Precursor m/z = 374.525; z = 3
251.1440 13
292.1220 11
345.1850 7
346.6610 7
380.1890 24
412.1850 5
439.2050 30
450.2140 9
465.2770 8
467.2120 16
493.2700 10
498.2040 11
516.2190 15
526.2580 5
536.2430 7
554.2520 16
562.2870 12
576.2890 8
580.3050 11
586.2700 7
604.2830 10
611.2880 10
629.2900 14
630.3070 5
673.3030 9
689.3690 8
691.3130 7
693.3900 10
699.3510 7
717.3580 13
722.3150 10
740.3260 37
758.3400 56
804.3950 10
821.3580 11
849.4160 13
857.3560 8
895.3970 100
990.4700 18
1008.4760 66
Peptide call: IIHEISHSW
Reliability: very high, 99%
Modified residues: none
Monoisotopic mass: 1120.5665 Da
Share of listed intensity explained: 68%
Bonds covered: 7 of 8
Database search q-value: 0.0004
Residues whose order the peaks leave open: S8-W9
Peaks accounted for: 292.1220 = y2; 516.2190 = y4; 629.2900 = y5; 758.3400 = y6; 895.3970 = y7; 1008.4760 = y8; 493.2700 = b4; 693.3900 = b6; 498.2040 = y4-18; 611.2880 = y5-18; 740.3260 = y6-18; 439.2050 = y7-18^2+; 990.4700 = y8-18; 465.2770 = a4; 251.1440 = int. IH; 380.1890 = int. IHE; 467.2120 = int. HEIS

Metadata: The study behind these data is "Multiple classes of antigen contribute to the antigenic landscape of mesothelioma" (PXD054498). Species: Homo sapiens. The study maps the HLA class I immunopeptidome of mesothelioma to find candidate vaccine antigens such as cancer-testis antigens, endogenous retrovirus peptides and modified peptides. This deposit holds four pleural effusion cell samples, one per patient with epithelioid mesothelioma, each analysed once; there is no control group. Experimental condition: material: pleural effusion cells; clinical group: epithelioid malignant pleural mesothelioma; extract: HLA class I peptides (W6/32 immunoprecipitation). No protease was added before measurement. MS instrument: Bruker Daltonics timsTOF series.